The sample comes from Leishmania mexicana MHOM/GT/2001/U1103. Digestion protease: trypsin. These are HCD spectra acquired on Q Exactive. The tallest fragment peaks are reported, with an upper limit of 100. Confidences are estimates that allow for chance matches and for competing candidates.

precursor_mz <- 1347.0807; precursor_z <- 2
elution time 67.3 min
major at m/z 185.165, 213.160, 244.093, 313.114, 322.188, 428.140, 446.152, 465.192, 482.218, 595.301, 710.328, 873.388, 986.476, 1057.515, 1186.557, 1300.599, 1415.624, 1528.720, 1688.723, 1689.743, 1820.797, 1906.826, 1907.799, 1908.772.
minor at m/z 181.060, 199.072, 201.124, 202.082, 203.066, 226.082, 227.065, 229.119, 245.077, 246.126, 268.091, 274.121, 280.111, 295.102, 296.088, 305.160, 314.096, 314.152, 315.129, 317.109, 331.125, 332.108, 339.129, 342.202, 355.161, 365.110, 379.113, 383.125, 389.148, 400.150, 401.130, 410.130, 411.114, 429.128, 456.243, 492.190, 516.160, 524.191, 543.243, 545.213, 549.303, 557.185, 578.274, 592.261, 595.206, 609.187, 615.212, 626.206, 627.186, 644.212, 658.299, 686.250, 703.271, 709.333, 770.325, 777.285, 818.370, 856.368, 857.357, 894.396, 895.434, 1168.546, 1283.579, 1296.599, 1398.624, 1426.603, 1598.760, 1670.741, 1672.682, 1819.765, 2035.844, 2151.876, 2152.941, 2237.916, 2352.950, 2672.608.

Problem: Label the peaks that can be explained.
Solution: 185.165: a2, 201.124: internal VE-CO, 202.082: internal NS, 203.066: internal SD, 213.160: b2, 226.082: internal EN-H2O, 227.065: internal DE-H2O, 229.119: internal VE, 244.093: internal EN, 245.077: internal DE, 246.126: internal C[Carbamidomethyl]I-CO, 274.121: internal C[Carbamidomethyl]I, 305.160: y2-NH3, 313.114: internal ENS-H2O, 314.096: internal SDE-H2O, 315.129: internal NEA, 317.109: internal NSD, 322.188: y2, 331.125: internal ENS, 332.108: internal SDE, 342.202: b3, 379.113: internal SMC[Carbamidomethyl], 389.148: internal C[Carbamidomethyl]ID, 446.152: internal ENSD, 456.243: b4, 465.192: y3-NH3, 482.218: y3, 578.274: y4-NH3, 595.301: y4, 658.299: b6, 710.328: y5, 770.325: b7-NH3, 856.368: b8-H2O, 857.357: b8-NH3, 873.388: y6, 986.476: y7, 1057.515: y8, 1168.546: y9-H2O, 1186.557: y9, 1283.579: y10-NH3, 1300.599: y10, 1415.624: y11, 1528.720: y12, 1670.741: y13-H2O, 1688.723: y13, 1819.765: y14, 1906.826: y15, 2035.844: y16, 2237.916: y18

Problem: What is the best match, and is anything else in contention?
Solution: LVENSDESMC[Carbamidomethyl]IDNEALYDIC[Carbamidomethyl]FR
P(correct): 99%

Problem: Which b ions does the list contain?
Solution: b2, b3, b4 and b6.

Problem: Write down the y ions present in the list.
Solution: y2, y3, y4, y5, y6, y7, y8, y9, y10, y11, y12, y13, y14, y15, y16 and y18.